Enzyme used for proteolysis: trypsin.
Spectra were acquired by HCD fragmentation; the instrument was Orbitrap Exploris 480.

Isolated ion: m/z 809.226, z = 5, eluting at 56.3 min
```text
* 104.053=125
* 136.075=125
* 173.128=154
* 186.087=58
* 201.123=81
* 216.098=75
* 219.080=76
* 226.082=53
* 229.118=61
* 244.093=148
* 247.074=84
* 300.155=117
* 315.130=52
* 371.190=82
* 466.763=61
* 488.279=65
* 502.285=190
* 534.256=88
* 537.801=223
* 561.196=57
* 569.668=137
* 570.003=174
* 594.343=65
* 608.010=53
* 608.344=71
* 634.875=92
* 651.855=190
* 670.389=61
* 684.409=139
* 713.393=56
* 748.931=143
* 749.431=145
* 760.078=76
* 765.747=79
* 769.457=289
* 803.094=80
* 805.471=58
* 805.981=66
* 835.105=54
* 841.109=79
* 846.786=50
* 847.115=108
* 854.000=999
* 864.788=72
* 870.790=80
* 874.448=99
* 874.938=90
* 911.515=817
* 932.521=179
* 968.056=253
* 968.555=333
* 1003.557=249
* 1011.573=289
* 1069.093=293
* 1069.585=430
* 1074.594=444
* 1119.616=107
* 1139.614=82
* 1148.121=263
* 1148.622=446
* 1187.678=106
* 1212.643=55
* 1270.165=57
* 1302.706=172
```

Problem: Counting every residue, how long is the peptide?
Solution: It contains 37 residues.

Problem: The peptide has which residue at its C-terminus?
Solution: Arginine (R).

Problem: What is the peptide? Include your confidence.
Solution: SLAERIVYAAIDMANEGTDSIDPLEVITRAIENAKPR
Confidence: 0.99

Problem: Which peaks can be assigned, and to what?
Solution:
| m/z | ion |
|---|---|
| 104.053 | immonium M |
| 136.075 | immonium Y |
| 173.128 | a2 |
| 186.087 | int. AN |
| 201.123 | b2 |
| 216.098 | int. NE-CO |
| 219.080 | int. DM-CO |
| 226.082 | int. NE-H2O |
| 229.118 | int. ID |
| 244.093 | int. NE |
| 247.074 | int. DM |
| 300.155 | int. AID |
| 315.130 | int. ANE |
| 371.190 | int. AAID |
| 466.763 | b8++ |
| 502.285 | b9++ |
| 537.801 | b10++ |
| 569.668 | y15+++ |
| 570.003 | y15+++ M+1 |
| 594.343 | b11++ |
| 608.010 | y16+++ |
| 608.344 | y16+++ M+1 |
| 634.875 | y11++ |
| 651.855 | b12++ |
| 670.389 | b6 |
| 684.409 | y12++ |
| 748.931 | y13++ |
| 749.431 | y13++ M+1 |
| 765.747 | y21+++ |
| 769.457 | b7 |
| 805.471 | y14++ |
| 854.000 | y15++ |
| 911.515 | y16++ |
| 932.521 | b8 |
| 968.056 | y17++ |
| 968.555 | y17++ M+1 |
| 1003.557 | b9 |
| 1011.573 | y18++ |
| 1069.093 | y19++ |
| 1074.594 | b10 |
| 1119.616 | y20++ |
| 1139.614 | y21-NH3++ |
| 1148.121 | y21++ |
| 1148.622 | y21++ M+1 |
| 1187.678 | b11 |
| 1212.643 | y22++ |
| 1302.706 | b12 |

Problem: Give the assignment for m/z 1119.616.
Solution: The ion y20++ gives the peak at m/z 1119.616; it corresponds to the last 20 residues (TDSIDPLEVITRAIENAKPR), charge 2+.

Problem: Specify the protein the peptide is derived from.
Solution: Small ribosomal subunit protein uS7 (rpsG, B2UMU3), residues 37 to 73.

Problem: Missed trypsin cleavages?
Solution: The peptide has 2, after R5 and R29.